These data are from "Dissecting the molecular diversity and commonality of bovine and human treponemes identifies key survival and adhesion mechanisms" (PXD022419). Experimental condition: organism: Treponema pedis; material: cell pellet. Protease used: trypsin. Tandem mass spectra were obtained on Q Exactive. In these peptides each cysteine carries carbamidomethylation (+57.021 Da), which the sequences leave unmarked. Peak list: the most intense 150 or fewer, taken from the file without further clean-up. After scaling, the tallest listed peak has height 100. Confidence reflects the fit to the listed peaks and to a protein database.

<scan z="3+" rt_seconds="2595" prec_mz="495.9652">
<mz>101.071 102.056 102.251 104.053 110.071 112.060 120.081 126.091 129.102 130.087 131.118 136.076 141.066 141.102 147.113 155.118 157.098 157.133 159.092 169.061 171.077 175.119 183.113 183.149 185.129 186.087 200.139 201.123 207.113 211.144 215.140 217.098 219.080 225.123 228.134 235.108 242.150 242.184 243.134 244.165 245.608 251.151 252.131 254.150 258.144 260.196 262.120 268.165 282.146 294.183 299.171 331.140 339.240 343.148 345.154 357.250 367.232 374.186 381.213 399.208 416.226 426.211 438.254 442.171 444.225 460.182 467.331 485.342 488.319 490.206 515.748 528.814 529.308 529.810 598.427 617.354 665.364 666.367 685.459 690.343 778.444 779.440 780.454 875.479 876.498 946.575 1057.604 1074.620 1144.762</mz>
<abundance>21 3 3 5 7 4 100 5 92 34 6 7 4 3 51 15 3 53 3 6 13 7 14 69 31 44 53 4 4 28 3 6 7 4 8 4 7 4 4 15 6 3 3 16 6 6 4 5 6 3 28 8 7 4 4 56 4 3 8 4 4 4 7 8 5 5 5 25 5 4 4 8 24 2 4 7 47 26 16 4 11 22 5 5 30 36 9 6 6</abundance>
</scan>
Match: LANIQGGFSIKPIK
Conf.: 99%
Molecular formula: C69H116N18O18
Monoisotopic mass: 1484.8715 Da
Bonds covered: 10 of 13
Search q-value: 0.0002
Protein: Signal peptide peptidase SppA (sppA, S5ZZ90)
Location: 540-553
Order taken from the database: L1-A2, G6-F8
Marked peaks:
147.113: y1 +K
260.196: y2 +I
357.250: y3 +P
485.342: y4 +K
598.427: y5 +I
685.459: y6 +S
946.575: y9 +GGF
1074.620: y10 +Q
185.129: b2 +LA
299.171: b3 +N
129.102: y1-H2O
130.087: y1-NH3
242.184: y2-H2O
339.240: y3-H2O
467.331: y4-H2O
1057.604: y10-NH3
528.814: y10-H2O²⁺
529.308: y10-NH3²⁺
282.146: b3-NH3
157.133: a2
262.120: internal GGF
101.071: Q immonium
120.081: F immonium
529.810: y10-NH3²⁺ iso1